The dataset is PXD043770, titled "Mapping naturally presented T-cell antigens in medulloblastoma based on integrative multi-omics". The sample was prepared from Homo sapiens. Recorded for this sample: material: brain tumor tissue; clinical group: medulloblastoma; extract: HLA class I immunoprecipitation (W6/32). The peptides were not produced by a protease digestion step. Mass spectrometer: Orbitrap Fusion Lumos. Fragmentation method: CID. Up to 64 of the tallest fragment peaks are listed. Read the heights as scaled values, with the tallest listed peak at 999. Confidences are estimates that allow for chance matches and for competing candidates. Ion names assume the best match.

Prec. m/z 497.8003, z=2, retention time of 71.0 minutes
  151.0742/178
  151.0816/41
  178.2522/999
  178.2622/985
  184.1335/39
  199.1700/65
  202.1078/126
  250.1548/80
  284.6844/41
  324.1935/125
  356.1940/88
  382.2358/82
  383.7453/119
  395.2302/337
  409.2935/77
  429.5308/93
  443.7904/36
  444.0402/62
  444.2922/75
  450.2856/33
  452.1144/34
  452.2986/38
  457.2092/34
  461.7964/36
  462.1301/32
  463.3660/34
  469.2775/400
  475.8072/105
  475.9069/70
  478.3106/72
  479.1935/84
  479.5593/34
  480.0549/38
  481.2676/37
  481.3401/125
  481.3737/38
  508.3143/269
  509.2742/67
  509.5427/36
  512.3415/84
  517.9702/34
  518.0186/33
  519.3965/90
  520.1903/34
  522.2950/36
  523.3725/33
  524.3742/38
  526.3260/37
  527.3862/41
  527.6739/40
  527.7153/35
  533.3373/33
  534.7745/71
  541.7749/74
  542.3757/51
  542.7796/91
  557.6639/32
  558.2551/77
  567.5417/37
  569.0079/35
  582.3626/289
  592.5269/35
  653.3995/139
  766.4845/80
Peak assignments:
* 356.1940 = y3
* 469.2775 = y4
* 582.3626 = y5
* 653.3995 = y6
* 766.4845 = y7
* 383.7453 = y7^2+
* 526.3260 = b5
* 324.1935 = b3-H2O
* 395.2302 = b4-H2O
* 508.3143 = b5-H2O
Proposed sequence: EVIALLHSL, firm
Modifications: none
Elemental formula: C46H79N11O13
Monoisotopic mass: 993.5859 Da
Intensity explained: 28%
Bond coverage: 5 of 8
Protein's organism: Homo sapiens
Observed mass: 993.586 Da
Order not shown by the fragments: E1-V2, H7-L9